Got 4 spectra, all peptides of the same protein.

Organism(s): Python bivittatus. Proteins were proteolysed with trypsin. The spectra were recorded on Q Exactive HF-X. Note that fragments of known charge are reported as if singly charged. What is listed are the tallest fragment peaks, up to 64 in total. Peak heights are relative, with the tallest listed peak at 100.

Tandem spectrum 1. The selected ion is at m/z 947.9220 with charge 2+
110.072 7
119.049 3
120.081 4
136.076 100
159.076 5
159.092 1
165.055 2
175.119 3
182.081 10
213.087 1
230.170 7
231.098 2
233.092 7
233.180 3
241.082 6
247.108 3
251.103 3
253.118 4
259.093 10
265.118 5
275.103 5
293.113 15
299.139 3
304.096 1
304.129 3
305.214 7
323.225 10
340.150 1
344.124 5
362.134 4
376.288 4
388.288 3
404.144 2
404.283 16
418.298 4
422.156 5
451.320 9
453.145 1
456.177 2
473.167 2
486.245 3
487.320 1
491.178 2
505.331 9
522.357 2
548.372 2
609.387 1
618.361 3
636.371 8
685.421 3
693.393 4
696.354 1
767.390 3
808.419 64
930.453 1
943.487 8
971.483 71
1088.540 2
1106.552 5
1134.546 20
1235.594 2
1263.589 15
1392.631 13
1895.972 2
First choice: [TMTpro]-VTMGDYYEEYSAY
Confidence in the match: 99%
Fragment ions:
- 136.08: imm(Y)
- 159.08: int(SA)
- 182.08: y1
- 231.10: int(EE-CO)
- 233.09: int(YS-H2O)
- 241.08: int(EE-H2O)
- 251.10: int(YS)
- 253.12: y2
- 259.09: int(EE)
- 265.12: int(YE-CO)
- 275.10: int(YE-H2O)
- 293.11: int(YE)
- 304.10: int(MGD)
- 305.21: tag ion
- 340.15: y3
- 376.29: a1
- 404.14: int(YEE-H2O)
- 404.28: b1
- 422.16: int(YEE)
- 456.18: int(YYE)
- 487.32: b2-H2O
- 505.33: b2
- 618.36: b3-H2O
- 636.37: b3
- 693.39: b4
- 808.42: b5
- 943.49: a6
- 971.48: b6
- 1106.55: a7
- 1134.55: b7
- 1235.59: a8
- 1263.59: b8
- 1392.63: b9

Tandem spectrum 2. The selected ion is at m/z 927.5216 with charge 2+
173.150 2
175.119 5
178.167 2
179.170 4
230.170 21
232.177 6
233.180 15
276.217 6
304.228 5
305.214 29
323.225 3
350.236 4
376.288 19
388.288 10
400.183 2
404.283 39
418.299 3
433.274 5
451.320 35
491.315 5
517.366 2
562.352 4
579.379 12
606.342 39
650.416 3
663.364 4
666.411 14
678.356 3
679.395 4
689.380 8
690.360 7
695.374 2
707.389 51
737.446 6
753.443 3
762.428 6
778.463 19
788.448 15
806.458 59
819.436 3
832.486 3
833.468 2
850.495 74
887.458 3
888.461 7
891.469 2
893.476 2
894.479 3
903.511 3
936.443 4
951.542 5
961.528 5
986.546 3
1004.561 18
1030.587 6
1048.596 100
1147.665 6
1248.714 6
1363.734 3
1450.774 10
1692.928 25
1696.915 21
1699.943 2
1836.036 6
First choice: [TMTpro]-VSDTVPTPSSQK[TMTpro]
Confidence in the match: 90%
Fragment ions:
- 305.21: tag ion
- 376.29: a1
- 400.18: int(PSSQ)
- 404.28: b1
- 451.32: y1
- 491.32: b2
- 562.35: y2-NH3
- 579.38: y2
- 606.34: b3
- 666.41: y3
- 679.40: a4
- 689.38: b4-H2O
- 707.39: b4
- 753.44: y4
- 778.46: a5
- 788.45: b5-H2O
- 806.46: b5
- 832.49: y5-H2O
- 833.47: y5-NH3
- 850.50: y5
- 903.51: b6
- 951.54: y6
- 986.55: b7-H2O
- 1004.56: b7
- 1030.59: y7-H2O
- 1048.60: y7
- 1147.67: y8
- 1248.71: y9
- 1363.73: y10
- 1450.77: y11

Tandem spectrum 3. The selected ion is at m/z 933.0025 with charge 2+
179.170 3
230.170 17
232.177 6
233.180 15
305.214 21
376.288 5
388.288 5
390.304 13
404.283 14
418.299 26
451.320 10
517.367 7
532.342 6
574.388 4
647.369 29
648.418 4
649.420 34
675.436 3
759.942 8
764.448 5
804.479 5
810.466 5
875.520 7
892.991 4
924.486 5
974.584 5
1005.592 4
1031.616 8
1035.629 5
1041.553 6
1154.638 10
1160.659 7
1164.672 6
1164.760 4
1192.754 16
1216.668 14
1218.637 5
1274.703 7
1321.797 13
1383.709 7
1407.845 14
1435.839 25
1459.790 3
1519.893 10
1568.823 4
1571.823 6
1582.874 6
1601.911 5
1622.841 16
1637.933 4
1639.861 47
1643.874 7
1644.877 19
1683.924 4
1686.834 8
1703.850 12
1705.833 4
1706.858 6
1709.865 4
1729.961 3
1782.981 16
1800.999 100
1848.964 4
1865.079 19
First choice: [TMTpro]-INDLK[TMTpro]ENM[Oxidation]TY
Confidence in the match: 99%
Fragment ions:
- 305.21: tag ion
- 390.30: a1
- 418.30: b1
- 532.34: b2
- 647.37: b3
- 675.44: int(LK[TMTpro]E)
- 924.49: prec-NH3 2+
- 1041.55: y6-CH4SO
- 1154.64: y7-CH4SO
- 1164.76: a5
- 1192.75: b5
- 1218.64: y7
- 1321.80: b6
- 1383.71: y9-CH4SO
- 1407.85: a7
- 1435.84: b7
- 1582.87: b8
- 1683.92: b9

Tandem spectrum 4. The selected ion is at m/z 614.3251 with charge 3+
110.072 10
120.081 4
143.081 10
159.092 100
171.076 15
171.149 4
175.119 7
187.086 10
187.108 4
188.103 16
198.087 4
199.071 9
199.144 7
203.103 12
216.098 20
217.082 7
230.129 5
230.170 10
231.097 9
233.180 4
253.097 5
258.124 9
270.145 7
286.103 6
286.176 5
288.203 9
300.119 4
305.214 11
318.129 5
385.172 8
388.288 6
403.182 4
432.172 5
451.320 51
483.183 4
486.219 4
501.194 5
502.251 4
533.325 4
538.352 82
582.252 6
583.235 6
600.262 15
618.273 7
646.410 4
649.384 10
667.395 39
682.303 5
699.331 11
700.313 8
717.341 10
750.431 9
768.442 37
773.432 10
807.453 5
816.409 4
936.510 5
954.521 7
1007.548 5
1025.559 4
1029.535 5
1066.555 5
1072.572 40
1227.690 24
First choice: NTDTSVVVAWTESK[TMTpro]
Confidence in the match: 99%
Fragment ions:
- 159.09: imm(W)
- 171.15: int(VV-CO)
- 187.11: int(SV)
- 188.10: a2
- 198.09: b2-H2O
- 199.07: b2-NH3
- 199.14: int(VV)
- 203.10: int(TE-CO)
- 216.10: b2
- 217.08: int(TD)
- 230.13: int(AW-CO)
- 231.10: int(TE)
- 258.12: int(AW)
- 286.18: int(SVV)
- 300.12: int(TDT-H2O)
- 305.21: tag ion
- 318.13: int(TDT)
- 403.18: int(DTSV)
- 432.17: b4
- 451.32: y1
- 501.19: b5-H2O
- 538.35: y2
- 600.26: b6-H2O
- 618.27: b6
- 649.38: y3-H2O
- 667.40: y3
- 699.33: b7-H2O
- 700.31: b7-NH3
- 717.34: b7
- 750.43: y4-H2O
- 768.44: y4
- 816.41: b8
- 936.51: y5-H2O
- 954.52: y5
- 1007.55: y6-H2O
- 1025.56: y6

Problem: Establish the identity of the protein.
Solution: Myomesin-1-like (LOC103061972, A0A9F2QWU4).

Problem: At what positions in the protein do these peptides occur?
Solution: VTMGDYYEEYSAY (470-482), NTDTSVVVAWTESK (736-749), VSDTVPTPSSQK (890-901), INDLKENMTY (994-1003).

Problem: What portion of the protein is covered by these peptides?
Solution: 4% coverage, from 49 of 1332 residues.